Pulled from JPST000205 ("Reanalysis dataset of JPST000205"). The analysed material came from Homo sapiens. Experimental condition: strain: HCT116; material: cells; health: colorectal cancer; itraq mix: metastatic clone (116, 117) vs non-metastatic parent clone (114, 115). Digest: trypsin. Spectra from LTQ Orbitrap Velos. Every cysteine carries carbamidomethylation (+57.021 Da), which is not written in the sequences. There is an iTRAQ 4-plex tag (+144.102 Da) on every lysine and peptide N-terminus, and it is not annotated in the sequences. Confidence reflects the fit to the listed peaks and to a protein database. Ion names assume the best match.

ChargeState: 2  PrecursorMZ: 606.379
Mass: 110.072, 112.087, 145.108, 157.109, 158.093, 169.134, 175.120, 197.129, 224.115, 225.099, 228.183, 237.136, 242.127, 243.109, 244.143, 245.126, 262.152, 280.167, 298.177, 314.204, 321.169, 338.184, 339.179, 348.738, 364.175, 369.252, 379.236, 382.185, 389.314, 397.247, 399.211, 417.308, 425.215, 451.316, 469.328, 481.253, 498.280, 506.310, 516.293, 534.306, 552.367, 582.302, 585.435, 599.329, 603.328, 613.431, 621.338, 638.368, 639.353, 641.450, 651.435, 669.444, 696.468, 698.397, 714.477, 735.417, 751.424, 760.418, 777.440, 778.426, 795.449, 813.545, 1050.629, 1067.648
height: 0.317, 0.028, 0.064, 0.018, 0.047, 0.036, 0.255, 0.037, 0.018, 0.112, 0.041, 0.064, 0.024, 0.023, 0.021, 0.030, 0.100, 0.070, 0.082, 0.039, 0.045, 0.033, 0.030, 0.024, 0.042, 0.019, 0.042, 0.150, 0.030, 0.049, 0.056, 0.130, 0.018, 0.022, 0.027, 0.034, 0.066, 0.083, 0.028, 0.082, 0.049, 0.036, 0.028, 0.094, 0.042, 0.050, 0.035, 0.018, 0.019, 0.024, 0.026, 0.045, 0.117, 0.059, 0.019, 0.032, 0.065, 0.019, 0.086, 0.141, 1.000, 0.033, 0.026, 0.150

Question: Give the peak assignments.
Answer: 175.120 y1 | 262.152 y2 | 399.211 y3 | 498.280 y4 | 599.329 y5 | 698.397 y6 | 795.449 y7 | 417.308 b1 | 613.431 b3 | 714.477 b4 | 813.545 b5 | 157.109 y1-H2O | 158.093 y1-NH3 | 244.143 y2-H2O | 245.126 y2-NH3 | 382.185 y3-NH3 | 481.253 y4-NH3 | 582.302 y5-NH3 | 777.440 y7-H2O | 778.426 y7-NH3 | 696.468 b4-H2O | 348.738 b4-H2O²⁺ | 389.314 a1 | 585.435 a3 | 169.134 int PV-CO | 197.129 int PV | 225.099 int HS | 237.136 int VH | 280.167 int PVT-H2O | 298.177 int PVT | 338.184 int TVH | 397.247 int PVTV | 425.215 int TVHS | 534.306 int PVTVH | 621.338 int PVTVHS | 110.072 imm. H | 112.087 imm. R-NH3 | 145.108 cleaved tag

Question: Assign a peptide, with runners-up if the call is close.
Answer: KPVTVHSR
Match probability: 0.99

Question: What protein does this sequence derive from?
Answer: Large ribosomal subunit protein eL19 (RPL19, P84098), residues 53 to 60.

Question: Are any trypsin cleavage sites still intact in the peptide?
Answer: No site was missed.